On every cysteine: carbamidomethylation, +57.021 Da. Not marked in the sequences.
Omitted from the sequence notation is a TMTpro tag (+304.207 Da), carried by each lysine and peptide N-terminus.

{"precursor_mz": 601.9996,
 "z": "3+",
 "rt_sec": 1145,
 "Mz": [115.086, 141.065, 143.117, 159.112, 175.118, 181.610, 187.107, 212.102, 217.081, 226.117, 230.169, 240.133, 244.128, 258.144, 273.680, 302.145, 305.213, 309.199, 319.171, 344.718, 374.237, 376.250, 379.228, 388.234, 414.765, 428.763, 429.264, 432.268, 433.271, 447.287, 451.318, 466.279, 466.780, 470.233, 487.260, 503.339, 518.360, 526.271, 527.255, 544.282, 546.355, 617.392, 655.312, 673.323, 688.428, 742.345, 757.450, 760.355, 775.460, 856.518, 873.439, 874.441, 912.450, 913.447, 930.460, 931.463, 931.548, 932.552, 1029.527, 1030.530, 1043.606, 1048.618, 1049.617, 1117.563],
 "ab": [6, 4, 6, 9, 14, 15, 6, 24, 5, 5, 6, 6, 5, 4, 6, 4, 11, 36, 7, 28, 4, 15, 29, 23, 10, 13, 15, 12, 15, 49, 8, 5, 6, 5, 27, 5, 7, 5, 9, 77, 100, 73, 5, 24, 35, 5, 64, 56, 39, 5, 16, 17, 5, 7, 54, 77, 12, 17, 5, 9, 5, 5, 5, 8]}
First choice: AAVAASVGLSEGPAGSR (confident, 99%)
Chemical formula: C70[13C]7H131N21[15N]2O26 | Monoisotopic mass: 1802.9811 Da | Share of listed intensity explained: 66%
Peak labels: y1+ 175.118, y3+ 319.171, y5+ 487.260, y6+ 544.282, y7+ 673.323, y8+ 760.355, y9+ 873.439, y10+ 930.460, y11+ 1029.527, b1+ 376.250, b2+ 447.287, b3+ 546.355, b4+ 617.392, b5+ 688.428, b6+ 775.460, b8+ 931.548, y3-NH3+ 302.145, y5-NH3+ 470.233, y6-H2O+ 526.271, y6-NH3+ 527.255, y7-H2O+ 655.312, y8-H2O+ 742.345, y10-H2O+ 912.450, b6-H2O+ 757.450, b7-H2O+ 856.518, a3+ 518.360, SV-CO internal 159.112, SV internal 187.107, SE internal 217.081, GPA internal 226.117, ASV-H2O internal 240.133, SVG internal 244.128, ASV internal 258.144, tag ion 305.213, y9+ isotope 874.441

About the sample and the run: The sample is from Homo sapiens. Sample conditions: material: Merkel cell carcinoma cells. Protein cleavage by trypsin. Instrument: Orbitrap Eclipse; fragmentation: HCD.